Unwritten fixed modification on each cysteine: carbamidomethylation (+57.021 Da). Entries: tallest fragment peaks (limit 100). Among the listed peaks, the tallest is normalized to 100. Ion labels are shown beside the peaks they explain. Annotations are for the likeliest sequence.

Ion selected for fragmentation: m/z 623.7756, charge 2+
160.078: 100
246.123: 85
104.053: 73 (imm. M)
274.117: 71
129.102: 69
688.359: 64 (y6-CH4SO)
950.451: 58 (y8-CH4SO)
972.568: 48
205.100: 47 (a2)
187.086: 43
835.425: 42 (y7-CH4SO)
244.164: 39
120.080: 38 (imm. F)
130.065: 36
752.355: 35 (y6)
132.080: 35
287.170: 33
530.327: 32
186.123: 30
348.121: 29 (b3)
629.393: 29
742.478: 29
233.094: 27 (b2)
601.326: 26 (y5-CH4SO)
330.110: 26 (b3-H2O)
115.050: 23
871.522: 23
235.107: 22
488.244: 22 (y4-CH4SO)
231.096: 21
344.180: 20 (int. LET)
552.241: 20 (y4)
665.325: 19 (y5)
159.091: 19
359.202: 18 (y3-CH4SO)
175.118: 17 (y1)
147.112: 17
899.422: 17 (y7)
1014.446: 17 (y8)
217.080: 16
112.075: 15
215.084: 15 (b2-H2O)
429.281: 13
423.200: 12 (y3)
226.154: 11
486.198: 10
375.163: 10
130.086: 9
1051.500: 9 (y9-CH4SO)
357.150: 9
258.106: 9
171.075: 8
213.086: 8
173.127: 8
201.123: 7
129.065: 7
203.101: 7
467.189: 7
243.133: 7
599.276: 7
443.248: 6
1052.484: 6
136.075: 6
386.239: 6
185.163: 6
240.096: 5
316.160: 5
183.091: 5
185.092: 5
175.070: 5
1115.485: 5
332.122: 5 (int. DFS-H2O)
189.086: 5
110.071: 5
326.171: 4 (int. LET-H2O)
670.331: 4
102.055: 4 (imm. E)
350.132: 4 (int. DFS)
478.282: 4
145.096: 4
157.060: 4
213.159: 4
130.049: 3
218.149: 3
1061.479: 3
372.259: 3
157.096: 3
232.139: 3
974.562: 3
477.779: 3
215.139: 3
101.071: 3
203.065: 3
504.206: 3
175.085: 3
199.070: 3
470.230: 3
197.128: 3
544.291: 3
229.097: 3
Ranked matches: {"MTDFSLETM(ox)R": "99%"}
PTMs: oxidation on M9 | Calculated monoisotopic mass: 1245.5370 Da | Cleavages seen: 7 of 9 | Precursor neutral mass: 1245.537 Da | Order not shown by the fragments: M1-T2, T8-M9

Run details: Protein digestion was performed with trypsin. Measurements were performed with Q Exactive as the instrument. These are deconvoluted peaks, so an ion of higher charge, the precursor included, can appear at its 1+ m/z.